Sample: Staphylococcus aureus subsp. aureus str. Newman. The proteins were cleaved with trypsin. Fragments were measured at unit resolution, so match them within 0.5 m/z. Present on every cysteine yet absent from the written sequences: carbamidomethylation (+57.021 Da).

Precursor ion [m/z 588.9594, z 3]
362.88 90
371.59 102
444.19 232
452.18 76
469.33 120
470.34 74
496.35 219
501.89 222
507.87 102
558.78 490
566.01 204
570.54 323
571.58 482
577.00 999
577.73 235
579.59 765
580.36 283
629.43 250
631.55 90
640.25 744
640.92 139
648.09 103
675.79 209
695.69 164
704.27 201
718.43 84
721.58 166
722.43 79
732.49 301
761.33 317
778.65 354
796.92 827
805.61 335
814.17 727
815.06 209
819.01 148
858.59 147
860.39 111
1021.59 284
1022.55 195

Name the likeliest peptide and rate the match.
QDNQYNDR[Label:13C(6)15N(4)]PLNIEK[Label:13C(6)15N(2)]
Reliability: secure

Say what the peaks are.
721.58 is y6, 444.19 is y7 2+, 501.89 is y8 2+, 558.78 is y9 2+, 640.25 is y10 2+, 761.33 is y12 2+, 819.01 is y13 2+, 571.58 is b9 2+, 860.39 is b7-H2O, 675.79 is b11-H2O 2+, 732.49 is b12-H2O 2+, 796.92 is b13-H2O 2+, 704.27 is y11 2+ or y6-NH3, 722.43 is y6 isotope

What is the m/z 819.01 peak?
m/z 819.01 is assigned as y13 2+, that is, the last 13 residues (DNQYNDRPLNIEK), charge 2+.